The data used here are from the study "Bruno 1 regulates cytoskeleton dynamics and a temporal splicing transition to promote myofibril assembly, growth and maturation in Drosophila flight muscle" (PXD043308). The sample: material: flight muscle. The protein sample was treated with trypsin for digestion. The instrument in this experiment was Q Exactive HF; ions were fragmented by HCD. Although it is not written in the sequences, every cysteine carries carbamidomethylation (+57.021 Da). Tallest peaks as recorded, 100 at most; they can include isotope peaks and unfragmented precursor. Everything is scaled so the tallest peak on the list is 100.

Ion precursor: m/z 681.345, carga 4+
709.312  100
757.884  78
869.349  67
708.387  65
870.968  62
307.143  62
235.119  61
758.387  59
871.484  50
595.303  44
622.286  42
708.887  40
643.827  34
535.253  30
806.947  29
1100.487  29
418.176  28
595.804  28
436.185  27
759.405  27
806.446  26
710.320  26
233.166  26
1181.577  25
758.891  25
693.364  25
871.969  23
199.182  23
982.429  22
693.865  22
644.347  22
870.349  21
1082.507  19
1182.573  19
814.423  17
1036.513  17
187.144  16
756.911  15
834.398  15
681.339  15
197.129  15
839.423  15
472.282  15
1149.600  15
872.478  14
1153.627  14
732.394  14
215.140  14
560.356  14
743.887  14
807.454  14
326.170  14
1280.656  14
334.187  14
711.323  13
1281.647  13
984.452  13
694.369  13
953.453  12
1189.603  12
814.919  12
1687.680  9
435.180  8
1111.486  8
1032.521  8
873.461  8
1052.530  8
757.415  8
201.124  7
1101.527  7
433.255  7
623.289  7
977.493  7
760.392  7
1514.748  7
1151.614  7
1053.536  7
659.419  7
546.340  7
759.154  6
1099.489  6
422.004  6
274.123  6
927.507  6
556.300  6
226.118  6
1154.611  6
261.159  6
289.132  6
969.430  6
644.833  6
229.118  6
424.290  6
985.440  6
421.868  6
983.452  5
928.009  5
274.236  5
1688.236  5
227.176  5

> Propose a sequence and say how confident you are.
ILPHVVLNERDEPVELCSSVECK
Reliability: firm

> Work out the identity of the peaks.
a2	199.182
b2	227.176
y2-H2O	289.132
y2	307.143
internal-EPV	326.170
internal-PHV	334.187
y3-H2O	418.176
internal-PHVV	433.255
y7 2+	435.180
y3	436.185
y4	535.253
internal-PHVVL	546.340
b5	560.356
y5	622.286
y5 isotope	623.289
b6	659.419
p 4+	681.339
b12 2+	708.387
b12 2+ isotope	708.887
y6	709.312
y6 isotope	710.320
y6 2nd isotope	711.323
b13 2+	756.911
b13 2+ isotope	757.415
b14 2+	806.446
b14 2+ isotope	806.947
b14 2+ 2nd isotope	807.454
y7	869.349
y7 isotope	870.349
b15 2+	870.968
b16 2+	927.507
b16 2+ isotope	928.009
y8	982.429
y9	1111.486